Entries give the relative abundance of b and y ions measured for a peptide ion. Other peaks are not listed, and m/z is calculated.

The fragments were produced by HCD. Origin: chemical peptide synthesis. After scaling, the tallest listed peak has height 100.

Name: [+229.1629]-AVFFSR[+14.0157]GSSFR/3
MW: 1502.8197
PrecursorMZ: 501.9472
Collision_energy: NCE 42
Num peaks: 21
175.1190 63 y1
301.2073 50 b1
322.1874 7 y2
362.1985 3 y6++
400.2757 100 b2
405.7145 4 y7++
409.2194 9 y3
476.2843 3 b6++
479.2487 4 y8++
496.2514 11 y4
504.7950 2 b7++
547.3442 74 b3
548.3110 3 b8++
552.7829 9 y9++
553.2729 47 y5
591.8271 9 b9++
602.3171 9 y10++
665.3613 4 b10++
694.4125 17 b4
781.4446 6 b5
957.4901 1 y8

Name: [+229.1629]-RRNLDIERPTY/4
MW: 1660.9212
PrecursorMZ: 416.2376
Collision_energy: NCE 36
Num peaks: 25
181.4623 2 b2+++
182.0812 16 y1
219.4766 13 b3+++
257.1713 4 b4+++
271.6898 3 b2++
283.1288 5 y2
295.5136 100 b5+++
328.7113 5 b3++
333.2083 2 b6+++
376.2225 8 b7+++
380.1816 8 y3
385.2534 7 b4++
386.2713 2 b1
428.2562 7 b8+++
442.7668 39 b5++
460.6071 2 b9+++
494.2897 2 b10+++
499.3088 3 b6++
536.2827 11 y4
563.8301 25 b7++
665.3253 16 y5
778.4094 27 y6
893.4363 4 y7
1006.5204 2 y8
1126.6531 1 b7

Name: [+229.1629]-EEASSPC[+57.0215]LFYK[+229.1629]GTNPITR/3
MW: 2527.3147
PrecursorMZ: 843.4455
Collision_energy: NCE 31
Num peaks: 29
175.1190 67 y1
276.1666 10 y2
359.2128 35 b1
486.3035 29 y4
488.2554 41 b2
558.3403 31 y8++
559.2925 23 b3
639.8720 12 y9++
646.3245 26 b4
701.3940 7 y6
713.4062 29 y10++
733.3566 51 b5
758.4155 56 y7
885.9604 67 b11++
898.4899 72 y13++
914.4712 20 b12++
942.0060 23 y14++
964.9951 17 b13++
985.5220 48 y15++
990.4400 36 b7
1021.0405 40 y16++
1022.0165 100 b14++
1085.5619 64 y17++
1103.5240 28 b8
1115.6735 21 y8
1127.0850 20 b16++
1177.6088 57 b17++
1278.7367 26 y9
1425.8052 26 y10

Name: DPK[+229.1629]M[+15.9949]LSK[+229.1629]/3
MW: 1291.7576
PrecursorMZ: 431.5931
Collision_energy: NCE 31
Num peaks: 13
213.0870 11 b2
285.6761 30 b3++
359.1938 25 b4++
362.2173 2 y4++
376.2757 35 y1
415.7358 6 b5++
459.2518 1 b6++
463.3078 100 y2
540.8462 10 y5++
570.3448 27 b3
576.3918 36 y3
717.3802 6 b4
723.4272 5 y4